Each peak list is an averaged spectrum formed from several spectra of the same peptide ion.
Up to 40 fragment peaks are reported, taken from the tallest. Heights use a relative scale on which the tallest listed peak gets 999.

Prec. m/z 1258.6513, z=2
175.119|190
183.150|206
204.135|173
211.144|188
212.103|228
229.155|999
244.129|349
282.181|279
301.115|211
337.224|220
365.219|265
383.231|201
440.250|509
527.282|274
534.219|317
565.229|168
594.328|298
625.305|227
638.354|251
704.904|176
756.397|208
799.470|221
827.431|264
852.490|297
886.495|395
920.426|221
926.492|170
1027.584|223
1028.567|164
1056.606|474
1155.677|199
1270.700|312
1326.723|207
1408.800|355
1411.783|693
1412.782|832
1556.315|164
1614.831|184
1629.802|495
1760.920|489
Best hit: METPALIFDEVDVGISGPTAAVVGK (prob. 0.90)
Formula: C112H182N26O37S; Bonds covered: 7 of 24; Species: Escherichia coli
Assigned peaks:
175.119|190 "?"
183.150|206 "?"
204.135|173 "y2"
211.144|188 "?"
212.103|228 "?"
229.155|999 "?"
244.129|349 "TAA internal"
282.181|279 "PAL internal"
301.115|211 "?"
337.224|220 "?"
365.219|265 "?"
383.231|201 "TPAL internal"
440.250|509 "PTAAV internal"
527.282|274 "?"
534.219|317 "?"
565.229|168 "?"
594.328|298 "?"
625.305|227 "b6-H2O"
638.354|251 "?"
704.904|176 "?"
756.397|208 "b7"
799.470|221 "y9"
827.431|264 "?"
852.490|297 "?"
886.495|395 "y10"
920.426|221 "?"
926.492|170 "?"
1027.584|223 "?"
1028.567|164 "?"
1056.606|474 "y12"
1155.677|199 "y13"
1270.700|312 "y14"
1326.723|207 "?"
1408.800|355 "?"
1411.783|693 "?"
1412.782|832 "?"
1556.315|164 "?"
1614.831|184 "?"
1629.802|495 "?"
1760.920|489 "y18"

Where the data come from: The sample originates from Escherichia coli. Peptides were fragmented with HCD.